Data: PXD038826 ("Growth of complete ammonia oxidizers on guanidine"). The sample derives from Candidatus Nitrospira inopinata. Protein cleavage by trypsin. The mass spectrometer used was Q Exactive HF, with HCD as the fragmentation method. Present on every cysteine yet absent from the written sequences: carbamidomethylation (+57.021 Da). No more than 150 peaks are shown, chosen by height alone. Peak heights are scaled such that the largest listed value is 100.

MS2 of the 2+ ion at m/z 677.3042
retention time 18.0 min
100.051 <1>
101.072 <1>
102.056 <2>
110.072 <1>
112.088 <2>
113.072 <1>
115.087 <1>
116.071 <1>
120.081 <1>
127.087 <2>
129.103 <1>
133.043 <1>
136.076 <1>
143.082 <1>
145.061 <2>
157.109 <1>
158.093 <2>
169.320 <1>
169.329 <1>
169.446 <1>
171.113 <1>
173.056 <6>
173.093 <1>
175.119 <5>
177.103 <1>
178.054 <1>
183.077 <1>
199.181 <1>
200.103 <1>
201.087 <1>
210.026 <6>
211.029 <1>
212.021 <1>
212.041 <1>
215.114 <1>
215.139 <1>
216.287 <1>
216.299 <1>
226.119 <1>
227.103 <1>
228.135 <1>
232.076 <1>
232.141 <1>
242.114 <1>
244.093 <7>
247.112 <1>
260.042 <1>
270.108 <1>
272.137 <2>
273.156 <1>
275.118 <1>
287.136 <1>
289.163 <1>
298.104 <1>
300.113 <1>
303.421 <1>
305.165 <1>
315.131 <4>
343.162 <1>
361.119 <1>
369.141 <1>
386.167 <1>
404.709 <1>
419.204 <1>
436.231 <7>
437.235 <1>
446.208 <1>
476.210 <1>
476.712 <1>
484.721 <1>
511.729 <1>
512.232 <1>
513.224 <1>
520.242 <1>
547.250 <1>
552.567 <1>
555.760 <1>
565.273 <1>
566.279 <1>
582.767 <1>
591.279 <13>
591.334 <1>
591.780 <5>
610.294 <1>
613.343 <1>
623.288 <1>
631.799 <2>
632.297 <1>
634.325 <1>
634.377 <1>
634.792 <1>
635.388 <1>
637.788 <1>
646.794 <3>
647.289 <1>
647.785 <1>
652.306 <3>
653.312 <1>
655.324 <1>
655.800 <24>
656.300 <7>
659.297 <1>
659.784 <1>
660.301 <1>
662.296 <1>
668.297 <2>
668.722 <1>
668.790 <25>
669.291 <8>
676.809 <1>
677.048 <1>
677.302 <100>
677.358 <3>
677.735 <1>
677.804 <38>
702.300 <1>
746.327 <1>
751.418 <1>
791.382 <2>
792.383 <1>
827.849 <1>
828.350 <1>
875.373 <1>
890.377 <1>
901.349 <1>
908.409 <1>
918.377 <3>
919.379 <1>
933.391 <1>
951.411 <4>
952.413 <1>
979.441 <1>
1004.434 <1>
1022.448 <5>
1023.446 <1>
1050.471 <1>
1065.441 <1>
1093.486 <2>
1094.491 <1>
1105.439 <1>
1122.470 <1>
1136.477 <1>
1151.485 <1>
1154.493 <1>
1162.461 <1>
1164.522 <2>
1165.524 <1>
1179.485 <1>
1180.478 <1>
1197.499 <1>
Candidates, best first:
* (carb)-EAAACRSEFGGR (very likely, 90%)
Elemental formula: C53H84N20O20S | Monoisotopic mass: 1352.5891 Da | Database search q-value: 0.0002 | Observed mass: 1352.594 Da | Order not shown by the fragments: none
Fragment annotation: 677.302 [precursor 2+], 677.804 [precursor 2+ iso1], 668.790 [precursor-NH3 2+], 591.279 [y11 2+], 669.291 [precursor-NH3 2+ iso1], 244.093 [b2], 436.231 [y4], 173.056 [b1], 175.119 [y1], 1022.448 [y9-NH3], 591.780 [y11 2+ iso1], 951.411 [y8-NH3], 315.131 [b3], 652.306 [y6], 918.377 [b8], 158.093 [y1-NH3], 1093.486 [y10-NH3], 112.088 [immonium R-NH3], 668.297 [precursor-H2O 2+], 1164.522 [y11-NH3], 145.061 [a1], 102.056 [immonium E], 791.382 [y7-NH3], 272.137 [y3-NH3], 289.163 [y3], 1179.485 [b11], 215.114 [y2-NH3], 476.210 [y8-NH3 2+], 115.087 [int AA-CO], 386.167 [b4], 1023.446 [y9-NH3 iso1], 952.413 [y8-NH3 iso1], 582.767 [y11-NH3 2+], 890.377 [a8], 565.273 [y5], 555.760 [y10 2+], 404.709 [y7 2+], 419.204 [y4-NH3], 143.082 [int AA], 520.242 [y9 2+], 901.349 [b8-NH3], 547.250 [y10-NH3 2+], 511.729 [y9-NH3 2+], 120.081 [immonium F], 1122.470 [b10], 437.235 [y4 iso1], 1065.441 [b9], 702.300 [b6], 133.043 [immonium C(cam)], 232.141 [y2], 919.379 [b8 iso1], 232.076 [int AC], 1094.491 [y10-NH3 iso1], 1165.524 [y11-NH3 iso1], 157.109 [y1-H2O], 566.279 [y5 iso1], 653.312 [y6 iso1], 792.383 [y7-NH3 iso1], 287.136 [a3], 1105.439 [b10-NH3], 476.712 [y8-NH3 2+ iso1], 512.232 [y9-NH3 2+ iso1], 1151.485 [a11], 1162.461 [b11-NH3], 484.721 [y8 2+]